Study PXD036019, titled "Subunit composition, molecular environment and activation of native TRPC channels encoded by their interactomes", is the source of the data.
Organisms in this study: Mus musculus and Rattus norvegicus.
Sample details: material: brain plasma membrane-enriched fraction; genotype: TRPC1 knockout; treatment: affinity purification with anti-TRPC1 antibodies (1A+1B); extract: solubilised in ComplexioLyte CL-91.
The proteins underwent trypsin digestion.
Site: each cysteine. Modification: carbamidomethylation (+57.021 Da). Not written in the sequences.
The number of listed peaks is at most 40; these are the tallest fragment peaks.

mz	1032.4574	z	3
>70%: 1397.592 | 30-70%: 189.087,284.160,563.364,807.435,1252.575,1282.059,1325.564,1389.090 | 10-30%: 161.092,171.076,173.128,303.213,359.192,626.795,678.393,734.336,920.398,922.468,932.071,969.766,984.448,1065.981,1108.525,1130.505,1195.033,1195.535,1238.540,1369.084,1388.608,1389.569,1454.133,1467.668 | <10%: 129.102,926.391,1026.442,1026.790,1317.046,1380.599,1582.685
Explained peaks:
y1-H2O	129.102
a2	161.092
b2-H2O	171.076
b2	189.087
b3-H2O	284.160
y2	303.213
b4	359.192
y4	563.364
y11++	626.795
y5	678.393
y13++	734.336
y6	807.435
y16++	920.398
y7	922.468
y25+++	932.071
y26+++	969.766
y17++	984.448
prec-H2O+++	1026.442
prec-NH3+++	1026.790
y18++	1065.981
y9	1108.525
y19++	1130.505
y20++	1195.033
y20++ isotope	1195.535
y21++	1238.540
y11	1252.575
y22++	1282.059
y23-NH3++	1317.046
y23++	1325.564
y24++	1369.084
y25-NH3++	1389.090
y25-NH3++ isotope	1389.569
y25++	1397.592
y26++	1454.133
y13	1467.668
y14	1582.685
Rank 1: TSIGSSSSEEYKQEDSQGSGEDEDFIRK
How sure: very strong
Mods: none
Molecular formula: C126H195N35O56
Calculated mass: 3094.3487 Da
Mass error: +0.5 ppm
Share of listed intensity explained: 94%
Bonds covered: 20 of 27
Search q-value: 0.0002
Protein match: Protein piccolo (Pclo, Q9QYX7)
Residues: 1466-1493
Organism: Mus musculus
Neutral mass: 3094.350 Da